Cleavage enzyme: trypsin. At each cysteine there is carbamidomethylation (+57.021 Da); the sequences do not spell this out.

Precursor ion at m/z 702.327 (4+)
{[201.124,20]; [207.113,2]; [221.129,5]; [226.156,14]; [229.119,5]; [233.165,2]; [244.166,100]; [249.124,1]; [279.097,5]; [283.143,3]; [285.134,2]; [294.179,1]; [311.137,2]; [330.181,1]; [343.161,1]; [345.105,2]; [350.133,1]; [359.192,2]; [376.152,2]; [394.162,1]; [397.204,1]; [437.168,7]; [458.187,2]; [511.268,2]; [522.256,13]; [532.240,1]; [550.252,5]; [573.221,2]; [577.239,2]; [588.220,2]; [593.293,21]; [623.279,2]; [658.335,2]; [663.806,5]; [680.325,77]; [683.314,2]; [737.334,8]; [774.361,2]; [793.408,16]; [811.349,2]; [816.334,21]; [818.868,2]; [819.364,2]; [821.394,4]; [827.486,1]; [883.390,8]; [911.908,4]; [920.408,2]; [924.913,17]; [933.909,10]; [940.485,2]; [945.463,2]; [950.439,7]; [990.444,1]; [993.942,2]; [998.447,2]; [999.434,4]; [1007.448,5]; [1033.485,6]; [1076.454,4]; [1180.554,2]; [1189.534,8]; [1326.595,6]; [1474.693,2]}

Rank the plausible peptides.
DLNDDKDPYLHFYETFLSAYDPK
Estimated confidence: 99%
Competing matches: -

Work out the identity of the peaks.
a2 (201.12), int TF-28 (221.13), y2-18 (226.16), b2 (229.12), y2 (244.17), int TF (249.12), int YD (279.10), int FY-28 (283.14), int HF (285.13), int FY (311.14), b3 (343.16), int NDD (345.11), int AYD (350.13), y3 (359.19), int DPY (376.15), int YET (394.16), y7^2 (397.20), int SAYD (437.17), b4 (458.19), int PYLH (511.27), y4 (522.26), b5 (573.22), int HFYE (577.24), y5 (593.29), int PYLHF (658.34), b11^2 (663.81), y6 (680.33), b12^2 (737.33), y7 (793.41), b7 (816.33), b13^2 (818.87), b13^2 iso1 (819.36), int PYLHFY (821.39), b14^2 (883.39), b15-18^2 (924.91), b15^2 (933.91), y8 (940.49), b16-18^2 (998.45), b16^2 (1007.45), b9 (1076.45), b10 (1189.53), b11 (1326.60)

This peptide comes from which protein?
site-specific DNA-methyltransferase (adenine-specific) (DD776_07450, A0A496J5T8, Helicobacter pylori), residues 289 to 311 (shared; other genes: 18).

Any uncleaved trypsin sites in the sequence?
Count: 1. Location: after K6.

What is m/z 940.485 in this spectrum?
The ion at m/z 940.485 is y8, corresponding to the last 8 residues (FLSAYDPK), charge 1+.

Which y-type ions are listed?
y2, y3, y4, y5, y6, y7 and y8.